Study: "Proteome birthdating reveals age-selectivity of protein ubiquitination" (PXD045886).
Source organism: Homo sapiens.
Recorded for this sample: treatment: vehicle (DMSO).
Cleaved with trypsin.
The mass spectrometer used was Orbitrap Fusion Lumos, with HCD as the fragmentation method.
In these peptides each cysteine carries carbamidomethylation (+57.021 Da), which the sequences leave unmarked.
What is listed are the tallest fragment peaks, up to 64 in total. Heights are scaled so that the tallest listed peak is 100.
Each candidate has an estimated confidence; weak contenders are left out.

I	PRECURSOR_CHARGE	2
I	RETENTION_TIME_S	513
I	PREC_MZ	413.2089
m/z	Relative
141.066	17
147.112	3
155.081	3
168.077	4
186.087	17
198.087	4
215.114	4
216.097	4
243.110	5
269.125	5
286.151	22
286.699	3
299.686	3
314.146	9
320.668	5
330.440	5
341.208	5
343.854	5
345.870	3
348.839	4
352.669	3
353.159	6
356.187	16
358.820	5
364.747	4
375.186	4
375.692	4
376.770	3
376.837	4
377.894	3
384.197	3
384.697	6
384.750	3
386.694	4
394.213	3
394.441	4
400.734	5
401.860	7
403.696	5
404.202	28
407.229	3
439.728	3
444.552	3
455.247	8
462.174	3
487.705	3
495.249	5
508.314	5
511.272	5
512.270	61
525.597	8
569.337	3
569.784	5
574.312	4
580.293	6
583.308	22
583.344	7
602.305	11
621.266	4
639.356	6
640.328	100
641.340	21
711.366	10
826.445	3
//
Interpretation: GGAGAGGGWK[Label:13C(6)15N(2)] - 99%
Chemical formula: C29[13C]6H52N10[15N]2O11; Monoisotopic mass: 824.4020 Da; Precursor mass error: +1.4 ppm; Share of listed intensity explained: 59%; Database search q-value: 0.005; Protein: Golgi apparatus protein 1 (GLG1, Q92896); Position in protein: 102-111; Protein's organism: Homo sapiens; Measured neutral mass: 824.403 Da; Stretches of unproven order: W9-K10
Assignments: y7 640.328; y5 512.270; precursor-H2O(2+) 404.202; a5 286.151; y6 583.308; b3 186.087; y8(2+) 356.187; y8 711.366; b5 314.146; y4 455.247; b6-H2O 353.159; y9(2+) 384.697; b4 243.110; y2 341.208; y7(2+) 320.668; y5-NH3 495.249; b3-H2O 168.077; a4 215.114